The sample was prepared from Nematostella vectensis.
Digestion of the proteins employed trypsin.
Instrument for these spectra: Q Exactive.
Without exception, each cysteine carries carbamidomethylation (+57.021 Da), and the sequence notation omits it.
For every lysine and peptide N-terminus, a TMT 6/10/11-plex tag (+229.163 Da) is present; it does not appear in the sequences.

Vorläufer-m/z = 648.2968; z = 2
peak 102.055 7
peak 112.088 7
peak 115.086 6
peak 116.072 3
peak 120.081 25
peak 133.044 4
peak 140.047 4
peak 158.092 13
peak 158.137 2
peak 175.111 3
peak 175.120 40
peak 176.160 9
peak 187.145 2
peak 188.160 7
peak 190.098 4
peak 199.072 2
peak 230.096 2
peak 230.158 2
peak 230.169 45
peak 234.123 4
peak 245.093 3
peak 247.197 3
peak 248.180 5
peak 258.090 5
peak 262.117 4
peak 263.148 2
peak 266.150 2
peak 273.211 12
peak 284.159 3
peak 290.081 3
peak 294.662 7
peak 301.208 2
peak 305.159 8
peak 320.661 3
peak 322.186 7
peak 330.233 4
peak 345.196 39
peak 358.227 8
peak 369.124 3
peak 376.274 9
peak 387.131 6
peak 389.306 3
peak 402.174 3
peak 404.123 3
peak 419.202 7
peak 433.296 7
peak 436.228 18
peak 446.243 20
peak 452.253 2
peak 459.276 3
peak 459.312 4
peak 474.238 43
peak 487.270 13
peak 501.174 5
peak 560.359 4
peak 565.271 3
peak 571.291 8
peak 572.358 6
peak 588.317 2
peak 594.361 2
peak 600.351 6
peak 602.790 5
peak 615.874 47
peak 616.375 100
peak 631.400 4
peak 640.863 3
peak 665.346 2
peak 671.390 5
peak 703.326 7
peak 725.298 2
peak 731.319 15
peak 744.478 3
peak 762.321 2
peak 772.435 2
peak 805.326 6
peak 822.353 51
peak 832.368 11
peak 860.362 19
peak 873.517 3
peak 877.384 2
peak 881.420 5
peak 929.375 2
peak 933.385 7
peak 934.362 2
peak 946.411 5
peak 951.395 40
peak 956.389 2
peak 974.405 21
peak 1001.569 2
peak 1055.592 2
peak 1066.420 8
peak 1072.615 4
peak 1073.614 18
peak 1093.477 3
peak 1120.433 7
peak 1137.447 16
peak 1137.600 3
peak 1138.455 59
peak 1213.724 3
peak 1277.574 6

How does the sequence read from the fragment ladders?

The precursor m/z of 648.2968 at charge 2+ translates to a neutral mass of 1294.579 Da.

For the y series, read from the C-terminus and start from water plus a proton (19.018):
y1 175.120: +156.102 = R
y2 322.186: +147.066 = F
y3 436.228: +114.042 = N
y4 565.271: +129.043 = E
y5 725.298: +160.027 = C(+57.02)
y6 822.353: +97.055 = P
y7 951.395: +129.042 = E
Step from the final y ion to the whole peptide (MH+): 344.19 = D with the terminal +229.16

The b ions, taken from the N-terminus, build up from a proton (1.007):
b1 345.196: +344.189 = D with the terminal +229.16
b2 474.238: +129.042 = E
b3 571.291: +97.053 = P
b4 731.319: +160.028 = C(+57.02)
b5 860.362: +129.043 = E
b6 974.405: +114.043 = N
MH+ minus water minus the last b ion: 303.17 = a gap that may be F + R (this step gives no order)

Spectrum assigned to DEPCENFR (calc. 1294.581 Da).

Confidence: 0.99
Fragment matches: 102.055 -> imm(E), 112.088 -> imm(R-17), 120.081 -> imm(F), 133.044 -> imm(C(cam)), 158.092 -> y1-17, 175.120 -> y1, 230.169 -> whole tag, 305.159 -> y2-17, 322.186 -> y2, 345.196 -> b1, 369.124 -> int EPC-18, 387.131 -> int EPC, 404.123 -> int CEN, 419.202 -> y3-17, 436.228 -> y3, 446.243 -> a2, 474.238 -> b2, 501.174 -> int PCEN, 565.271 -> y4, 571.291 -> b3, 703.326 -> a4, 725.298 -> y5, 731.319 -> b4, 805.326 -> y6-17, 822.353 -> y6, 832.368 -> a5, 860.362 -> b5, 933.385 -> y7-18, 934.362 -> y7-17, 946.411 -> a6, 951.395 -> y7, 956.389 -> b6-18, 974.405 -> b6